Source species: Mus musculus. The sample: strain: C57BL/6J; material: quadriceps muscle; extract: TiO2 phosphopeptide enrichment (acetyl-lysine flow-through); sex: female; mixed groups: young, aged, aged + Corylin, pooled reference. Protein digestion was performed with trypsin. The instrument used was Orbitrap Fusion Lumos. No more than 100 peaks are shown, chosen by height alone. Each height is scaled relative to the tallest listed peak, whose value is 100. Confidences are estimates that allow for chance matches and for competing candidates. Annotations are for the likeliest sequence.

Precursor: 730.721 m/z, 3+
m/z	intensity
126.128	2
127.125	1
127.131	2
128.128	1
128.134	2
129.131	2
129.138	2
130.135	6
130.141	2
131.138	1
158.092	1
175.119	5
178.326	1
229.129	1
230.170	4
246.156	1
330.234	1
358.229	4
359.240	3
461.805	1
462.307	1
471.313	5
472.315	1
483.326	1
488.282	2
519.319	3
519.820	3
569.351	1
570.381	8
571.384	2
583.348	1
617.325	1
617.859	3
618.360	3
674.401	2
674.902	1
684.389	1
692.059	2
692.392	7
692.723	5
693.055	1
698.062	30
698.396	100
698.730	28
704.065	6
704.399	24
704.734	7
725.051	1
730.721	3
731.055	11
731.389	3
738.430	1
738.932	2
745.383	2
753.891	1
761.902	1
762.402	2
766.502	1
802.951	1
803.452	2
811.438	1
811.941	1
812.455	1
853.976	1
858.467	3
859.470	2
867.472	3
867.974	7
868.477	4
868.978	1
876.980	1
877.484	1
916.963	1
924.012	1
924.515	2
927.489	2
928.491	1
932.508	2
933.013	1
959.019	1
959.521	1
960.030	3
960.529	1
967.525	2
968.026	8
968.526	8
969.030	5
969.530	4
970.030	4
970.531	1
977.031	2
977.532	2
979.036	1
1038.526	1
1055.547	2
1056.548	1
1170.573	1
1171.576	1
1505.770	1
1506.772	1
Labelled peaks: 126.128 tag reporter | 127.125 tag reporter | 127.131 tag reporter | 128.128 tag reporter | 128.134 tag reporter | 129.131 tag reporter | 129.138 tag reporter | 130.135 tag reporter | 130.141 tag reporter | 131.138 tag reporter | 158.092 y1-NH3 | 175.119 y1 | 229.129 y2-NH3 | 230.170 cleaved tag | 246.156 y2 | 330.234 a1 | 358.229 b1 | 359.240 y3 | 461.805 b6++ | 462.307 b6++ isotope | 471.313 b2 | 472.315 b2 isotope | 488.282 y4 | 519.319 b7++ | 519.820 b7++ isotope | 570.381 b3 | 571.384 b3 isotope | 583.348 b8++ | 617.325 y5 | 617.859 b9-H3PO4++ | 618.360 b9-H3PO4++ isotope | 674.401 b10-H3PO4++ | 674.902 b10-H3PO4++ isotope | 698.062 parent-H3PO4+++ | 725.051 parent-NH3+++ | 730.721 parent+++ | 738.430 b11-H3PO4++ | 738.932 b11-H3PO4++ isotope | 745.383 y6 | 761.902 y13-H3PO4++ | 762.402 y13-H3PO4++ isotope | 766.502 b5 | 802.951 b12-H3PO4++ | 803.452 b12-H3PO4++ isotope | 811.438 y14-H3PO4++ | 811.941 y14-H3PO4++ isotope | 858.467 y7 | 859.470 y7 isotope | 867.472 b13-H3PO4++ | 867.974 y15-H3PO4++ | 868.477 y15-H3PO4++ isotope | 868.978 y15-H3PO4++ 2nd isotope | 916.963 y15++ | 924.012 b14-H3PO4++ | 924.515 b14-H3PO4++ isotope | 927.489 y8-H3PO4 | 928.491 y8-H3PO4 isotope | 1055.547 y9-H3PO4 | 1056.548 y9-H3PO4 isotope | 1170.573 y10-H3PO4 | 1171.576 y10-H3PO4 isotope
Peptide: (tmt)-QLVPVRDQS(ph)LQEELAR
Estimated confidence: high, 99%
Mods: a TMT 6/10/11-plex tag on the N-terminus and phosphorylation on S9
Formula: C88[13C]4H158N26[15N]O32P
Calculated monoisotopic mass: 2189.1408 Da
Share of listed intensity explained: 39%
Bonds covered: 14 of 15
Protein: Alpha-actinin-2 (Actn2, Q9JI91)
Location: 616-631
Observed mass: 2189.141 Da